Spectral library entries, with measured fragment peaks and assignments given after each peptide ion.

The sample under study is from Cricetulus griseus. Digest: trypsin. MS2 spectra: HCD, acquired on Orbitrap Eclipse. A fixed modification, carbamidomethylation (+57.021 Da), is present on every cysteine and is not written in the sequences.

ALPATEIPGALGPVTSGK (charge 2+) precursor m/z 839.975
- '141.102': 1 = int PA-CO
- '157.134': 2 = a2
- '169.097': 4 = int PA
- '185.129': 1 = b2
- '186.088': 1
- '231.098': 1 = int TE
- '252.135': 4 = int PAT-H2O
- '270.146': 6 = int PAT
- '282.182': 2 = b3
- '291.167': 2 = y3
- '344.183': 2 = int TEI
- '353.219': 1 = b4
- '363.167': 1
- '371.194': 1
- '381.178': 5
- '392.215': 2 = y4
- '397.210': 1 = int EIPG
- '399.189': 20 = int PATE
- '415.220': 1 = int ATEI
- '454.267': 1 = b5
- '470.226': 1
- '484.278': 6
- '492.281': 2 = y11(2+)
- '494.262': 5
- '512.273': 17 = int PATEI
- '529.300': 2
- '555.315': 2 = a6
- '565.300': 7 = b6-H2O
- '583.310': 12 = b6
- '588.337': 5 = y6
- '592.347': 2
- '645.358': 9 = y7
- '668.393': 3
- '678.384': 3 = b7-H2O
- '693.395': 2
- '696.394': 6 = b7
- '738.908': 5 = y16-H2O(2+)
- '747.914': 11 = y16(2+)
- '758.442': 5 = y8
- '780.426': 1
- '829.480': 2 = y9
- '850.469': 1 = b9
- '855.459': 1
- '886.501': 4 = y10
- '965.543': 3 = y11-H2O
- '983.554': 100 = y11
- '1049.495': 1
- '1050.498': 1
- '1072.547': 1
- '1096.638': 11 = y12
- '1225.680': 5 = y13
- '1326.728': 6 = y14
- '1397.766': 2 = y15
- '1494.818': 2 = y16
ID confidence: confident

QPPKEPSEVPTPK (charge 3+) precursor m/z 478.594
- '129.102': 100 = y1-H2O
- '130.086': 26 = y1-NH3
- '136.076': 36
- '147.113': 49 = y1
- '159.092': 14
- '175.119': 22
- '180.113': 14
- '181.097': 28
- '197.129': 26
- '199.108': 29
- '201.124': 16
- '208.108': 28 = b2-H2O
- '209.092': 31 = b2-NH3
- '215.139': 28
- '218.150': 33
- '221.637': 19 = y4(2+)
- '226.155': 44 = y2-H2O
- '227.103': 25
- '243.134': 15
- '244.093': 18
- '244.166': 90 = y2
- '248.637': 15
- '317.219': 17
- '319.656': 15
- '351.201': 19
- '355.198': 35 = int PKE
- '363.173': 21
- '397.713': 14
- '424.256': 51 = y4-H2O
- '427.736': 27 = y8(2+)
- '442.267': 57 = y4
- '466.587': 27
- '466.888': 14
- '471.268': 26
- '472.591': 62 = precursor-H2O(3+)
- '473.572': 22
- '487.752': 15 = b9-H2O(2+)
- '515.245': 15
- '524.253': 15
- '533.306': 31
- '541.336': 20 = y5
- '550.237': 22
- '560.306': 45
- '563.285': 26 = b5-NH3
- '604.343': 26
- '604.831': 23 = y11(2+)
- '605.339': 28
- '639.290': 16
- '670.379': 18 = y6
- '691.346': 16
- '701.396': 35
- '715.259': 67
- '726.323': 46
- '729.357': 26
- '730.357': 41
- '757.411': 17 = y7
- '778.379': 16
- '786.387': 16
- '844.301': 40
- '854.464': 27 = y8
- '858.398': 15
- '859.401': 33
- '876.412': 44 = b8-NH3
- '892.422': 16
ID confidence: confident

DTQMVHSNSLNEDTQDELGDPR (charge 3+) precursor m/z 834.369
- '175.119': 4 = y1
- '189.087': 2 = a2
- '199.072': 3 = b2-H2O
- '216.098': 2 = int NE-CO
- '217.082': 4 = b2
- '226.083': 2 = int NE-H2O
- '227.067': 1 = int ED-H2O
- '230.114': 2 = int TQ
- '244.093': 5 = int NE
- '245.077': 2 = int ED
- '254.162': 1 = y2-H2O
- '255.146': 2 = y2-NH3
- '272.172': 100 = y2
- '327.131': 4 = b3-H2O
- '328.115': 2 = b3-NH3
- '345.141': 6 = b3
- '359.121': 2 = int NED
- '387.200': 1 = y3
- '442.158': 1
- '444.221': 8 = y4
- '460.168': 2 = int NEDT
- '476.182': 3 = b4
- '491.707': 2 = b9-H2O(2+)
- '500.713': 2 = b9(2+)
- '557.306': 7 = y5
- '575.251': 2 = b5
- '589.212': 1
- '678.798': 2 = b12(2+)
- '686.348': 7 = y6
- '712.310': 4 = b6
- '778.326': 2 = b14-NH3(2+)
- '786.837': 3 = b14(2+)
- '799.342': 2 = b7
- '801.375': 17 = y7
- '895.375': 2 = b8-H2O
- '897.372': 1
- '899.871': 1 = b16-NH3(2+)
- '912.411': 2 = y8-NH3
- '913.388': 4 = b8
- '929.434': 7 = y8
- '955.394': 1
- '963.908': 1
- '964.400': 2
- '982.407': 5 = b9-H2O
- '996.440': 1
- '1000.417': 10 = b9
- '1012.459': 1
- '1030.481': 6 = y9
- '1085.507': 1 = a10
- '1095.491': 8 = b10-H2O
- '1113.502': 8 = b10
- '1127.492': 2 = y10-H2O
- '1145.509': 8 = y10
- '1210.521': 1 = b11-NH3
- '1227.544': 7 = b11
- '1256.541': 1 = y11-H2O
- '1274.551': 3 = y11
- '1339.567': 1 = b12-NH3
- '1356.586': 5 = b12
- '1388.594': 4 = y12
- '1454.592': 2 = b13-NH3
- '1471.613': 4 = b13
- '1555.647': 1 = b14-NH3
- '1572.662': 2 = b14
ID confidence: confident

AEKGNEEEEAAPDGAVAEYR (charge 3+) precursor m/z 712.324
- '173.092': 2 = a2
- '175.119': 5 = y1
- '185.092': 3 = b4-NH3(2+)
- '201.087': 5 = b2
- '213.087': 10 = int PD
- '241.082': 4 = int EE-H2O
- '259.093': 6 = int EE
- '270.108': 5 = int PDG
- '295.141': 2
- '312.119': 3 = int EEA-H2O
- '313.151': 2
- '323.135': 3
- '330.130': 3 = int EEA
- '338.183': 11 = y2
- '341.146': 8 = int APDG
- '370.125': 2
- '412.220': 2
- '430.193': 2
- '440.214': 4 = int PDGAV
- '444.191': 4 = b8(2+)
- '467.225': 5 = y3
- '480.234': 3 = y9-H2O(2+)
- '489.238': 47 = y9(2+)
- '494.714': 2
- '499.707': 3 = b9-H2O(2+)
- '500.247': 2 = b5
- '508.713': 13 = b9(2+)
- '521.721': 3
- '524.758': 5 = y10(2+)
- '535.226': 2 = b10-H2O(2+)
- '535.722': 3 = b10-NH3(2+)
- '538.263': 19 = y4
- '544.231': 6 = b10(2+)
- '558.253': 2
- '599.298': 3
- '629.289': 4 = b6
- '637.331': 17 = y5
- '640.295': 2
- '687.296': 3
- '708.368': 5 = y6
- '740.320': 2 = b7-H2O
- '758.332': 6 = b7
- '765.390': 31 = y7
- '816.336': 3
- '829.369': 2
- '860.409': 2
- '869.364': 2 = b8-H2O
- '870.354': 3 = b8-NH3
- '880.417': 23 = y8
- '887.375': 12 = b8
- '941.388': 2
- '942.455': 2
- '958.412': 7
- '959.436': 3 = y18-NH3(2+)
- '977.470': 100 = y9
- '998.405': 2 = b9-H2O
- '1016.418': 11 = b9
- '1048.506': 9 = y10
- '1069.444': 3 = b10-H2O
- '1087.454': 11 = b10
- '1119.545': 3 = y11
- '1130.494': 2 = a11
- '1140.482': 4 = b11-H2O
- '1158.491': 21 = b11
ID confidence: confident

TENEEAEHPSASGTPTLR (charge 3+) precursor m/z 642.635
- '168.066': 5
- '175.119': 4 = y1
- '185.092': 7 = int PS
- '201.069': 5
- '203.103': 42 = a2
- '213.087': 4 = b2-H2O
- '219.080': 8
- '231.098': 31 = b2
- '244.093': 5 = int EN
- '247.075': 20
- '300.120': 6
- '334.107': 6
- '338.147': 4 = int AEH
- '345.141': 4 = b3
- '360.692': 4
- '362.204': 5
- '399.134': 5
- '415.147': 4
- '417.145': 7
- '486.304': 11 = y4
- '493.768': 10 = y10(2+)
- '528.177': 5
- '546.188': 5
- '553.293': 6 = y11-H2O(2+)
- '562.298': 11 = y11(2+)
- '564.198': 4
- '591.277': 4
- '592.282': 4
- '609.646': 6
- '622.320': 6
- '623.324': 7
- '624.277': 4
- '636.961': 7 = precursor-NH3(3+)
- '644.374': 5 = y6
- '662.337': 17 = y13(2+)
- '682.280': 4
- '702.364': 5
- '710.275': 10
- '717.853': 8 = y14-H2O(2+)
- '719.373': 75
- '720.376': 100
- '726.858': 19 = y14(2+)
- '731.406': 9 = y7
- '782.374': 6 = y15-H2O(2+)
- '791.380': 16 = y15(2+)
- '802.442': 5 = y8
- '830.401': 5
- '830.886': 4
- '831.403': 8
- '839.397': 5 = y16-H2O(2+)
- '839.891': 17 = y16-NH3(2+)
- '848.402': 79 = y16(2+)
- '859.439': 5
- '889.474': 8 = y9
- '904.415': 7 = y17-NH3(2+)
- '912.922': 7 = y17(2+)
- '918.407': 9
- '950.467': 10
- '986.527': 62 = y10
- '1036.495': 7
- '1037.498': 22
- '1058.540': 6
- '1123.585': 7 = y11
- '1152.525': 16
ID confidence: confident